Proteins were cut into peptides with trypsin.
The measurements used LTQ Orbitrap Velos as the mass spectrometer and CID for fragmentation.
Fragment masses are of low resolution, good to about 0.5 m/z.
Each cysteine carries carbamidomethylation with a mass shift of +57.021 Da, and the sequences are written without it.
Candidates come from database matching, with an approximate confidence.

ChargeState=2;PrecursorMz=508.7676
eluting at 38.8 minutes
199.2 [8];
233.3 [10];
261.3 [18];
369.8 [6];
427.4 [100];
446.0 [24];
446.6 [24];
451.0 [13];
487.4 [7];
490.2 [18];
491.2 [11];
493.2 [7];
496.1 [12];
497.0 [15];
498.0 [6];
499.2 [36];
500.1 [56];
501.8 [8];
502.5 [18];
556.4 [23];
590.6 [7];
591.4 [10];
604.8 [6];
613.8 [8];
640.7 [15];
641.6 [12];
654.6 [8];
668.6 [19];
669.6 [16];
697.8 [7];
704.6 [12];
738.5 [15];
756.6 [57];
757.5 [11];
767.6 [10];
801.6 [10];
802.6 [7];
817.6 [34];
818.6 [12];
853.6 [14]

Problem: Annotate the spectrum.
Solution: 427.4: y3 +LER(+10.01), 556.4: y4 +E, 756.6: y6 +SL, 853.6: y7 +P, 261.3: b2 +YP, 590.6: b5 +SLE, 738.5: y6-H2O, 369.8: y6-H2O 2+, 233.3: a2, 500.1: p-H2O 2+, 757.5: y6 13C

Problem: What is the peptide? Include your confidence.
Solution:
1. YPSLELER(+10.01): 99%

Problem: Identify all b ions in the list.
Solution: b2 and b5.